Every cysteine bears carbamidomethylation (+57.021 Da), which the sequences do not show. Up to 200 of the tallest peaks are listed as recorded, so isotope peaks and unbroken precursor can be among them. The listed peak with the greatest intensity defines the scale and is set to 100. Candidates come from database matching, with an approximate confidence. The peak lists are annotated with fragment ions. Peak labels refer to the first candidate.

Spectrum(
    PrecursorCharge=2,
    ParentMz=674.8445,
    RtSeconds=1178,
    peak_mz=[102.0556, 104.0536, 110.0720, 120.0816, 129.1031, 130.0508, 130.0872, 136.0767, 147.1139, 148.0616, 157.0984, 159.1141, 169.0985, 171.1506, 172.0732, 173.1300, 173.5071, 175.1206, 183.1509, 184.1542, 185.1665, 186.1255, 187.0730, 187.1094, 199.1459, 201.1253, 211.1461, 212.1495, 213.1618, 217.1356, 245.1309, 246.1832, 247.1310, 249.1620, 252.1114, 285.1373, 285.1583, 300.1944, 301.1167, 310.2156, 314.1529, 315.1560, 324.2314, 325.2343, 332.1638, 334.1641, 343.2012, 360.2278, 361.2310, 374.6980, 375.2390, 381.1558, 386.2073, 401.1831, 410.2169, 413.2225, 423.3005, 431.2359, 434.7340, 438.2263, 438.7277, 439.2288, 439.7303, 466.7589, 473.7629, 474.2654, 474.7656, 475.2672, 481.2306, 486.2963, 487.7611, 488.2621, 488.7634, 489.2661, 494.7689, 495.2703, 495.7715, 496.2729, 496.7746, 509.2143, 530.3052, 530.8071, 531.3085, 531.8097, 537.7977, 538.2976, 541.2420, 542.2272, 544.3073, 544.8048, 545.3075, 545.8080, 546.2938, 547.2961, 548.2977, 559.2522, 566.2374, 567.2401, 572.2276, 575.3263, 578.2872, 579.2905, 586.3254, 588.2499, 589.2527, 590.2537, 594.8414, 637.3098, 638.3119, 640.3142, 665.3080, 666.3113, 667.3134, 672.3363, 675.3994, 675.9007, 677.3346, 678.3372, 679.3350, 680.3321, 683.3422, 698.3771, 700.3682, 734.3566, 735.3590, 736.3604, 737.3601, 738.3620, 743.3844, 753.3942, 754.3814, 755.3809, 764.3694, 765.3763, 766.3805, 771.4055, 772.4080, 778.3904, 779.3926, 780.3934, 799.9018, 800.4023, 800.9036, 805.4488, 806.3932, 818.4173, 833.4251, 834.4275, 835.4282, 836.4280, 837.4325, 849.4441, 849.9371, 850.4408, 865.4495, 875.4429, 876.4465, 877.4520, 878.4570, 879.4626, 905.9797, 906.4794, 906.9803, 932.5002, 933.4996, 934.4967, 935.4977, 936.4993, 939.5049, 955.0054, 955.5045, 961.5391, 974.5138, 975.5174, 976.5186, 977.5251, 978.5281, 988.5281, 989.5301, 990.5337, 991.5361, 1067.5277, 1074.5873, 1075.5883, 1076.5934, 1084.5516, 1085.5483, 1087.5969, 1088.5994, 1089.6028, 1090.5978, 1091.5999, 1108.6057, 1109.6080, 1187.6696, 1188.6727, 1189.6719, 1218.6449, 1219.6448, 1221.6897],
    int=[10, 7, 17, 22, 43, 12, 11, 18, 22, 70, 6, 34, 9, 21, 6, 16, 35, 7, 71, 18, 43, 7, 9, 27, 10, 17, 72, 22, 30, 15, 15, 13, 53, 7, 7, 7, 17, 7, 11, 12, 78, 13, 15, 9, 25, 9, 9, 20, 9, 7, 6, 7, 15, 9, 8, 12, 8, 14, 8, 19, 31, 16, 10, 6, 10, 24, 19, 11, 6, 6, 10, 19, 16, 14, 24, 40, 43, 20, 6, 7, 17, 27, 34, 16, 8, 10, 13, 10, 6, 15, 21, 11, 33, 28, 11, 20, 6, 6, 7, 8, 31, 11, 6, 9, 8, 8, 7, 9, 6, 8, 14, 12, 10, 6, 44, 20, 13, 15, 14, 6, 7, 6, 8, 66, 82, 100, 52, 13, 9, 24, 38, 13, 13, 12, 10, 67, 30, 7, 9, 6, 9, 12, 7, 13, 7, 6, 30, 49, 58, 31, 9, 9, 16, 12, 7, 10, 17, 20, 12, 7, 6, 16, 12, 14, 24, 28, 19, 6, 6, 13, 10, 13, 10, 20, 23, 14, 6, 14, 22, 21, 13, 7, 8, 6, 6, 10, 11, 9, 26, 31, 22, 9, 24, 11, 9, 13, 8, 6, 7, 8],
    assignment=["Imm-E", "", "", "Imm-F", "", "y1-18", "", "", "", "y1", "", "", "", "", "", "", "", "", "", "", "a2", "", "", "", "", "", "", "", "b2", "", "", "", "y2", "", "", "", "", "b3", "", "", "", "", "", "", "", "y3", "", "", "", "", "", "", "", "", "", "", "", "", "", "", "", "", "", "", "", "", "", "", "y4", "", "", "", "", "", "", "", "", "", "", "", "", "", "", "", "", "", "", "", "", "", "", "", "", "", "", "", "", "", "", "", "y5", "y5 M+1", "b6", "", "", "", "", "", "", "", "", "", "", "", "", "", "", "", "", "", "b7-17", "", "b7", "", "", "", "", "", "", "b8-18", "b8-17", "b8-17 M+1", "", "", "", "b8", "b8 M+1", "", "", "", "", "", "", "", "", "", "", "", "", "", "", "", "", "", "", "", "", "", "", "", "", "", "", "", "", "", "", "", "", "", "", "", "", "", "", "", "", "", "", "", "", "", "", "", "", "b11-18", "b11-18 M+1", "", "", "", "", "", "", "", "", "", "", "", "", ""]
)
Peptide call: VLSANTNAPFSVE [medium]
Neutral mass: 1347.674 Da

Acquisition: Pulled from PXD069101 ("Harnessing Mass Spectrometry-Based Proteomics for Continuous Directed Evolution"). Source species: Saccharomyces cerevisiae. Recorded for this sample: method: nano C18 LC, Orbitrap Fusion DDA, label-free. Protease for the digest: trypsin. Which fragmentation method? HCD.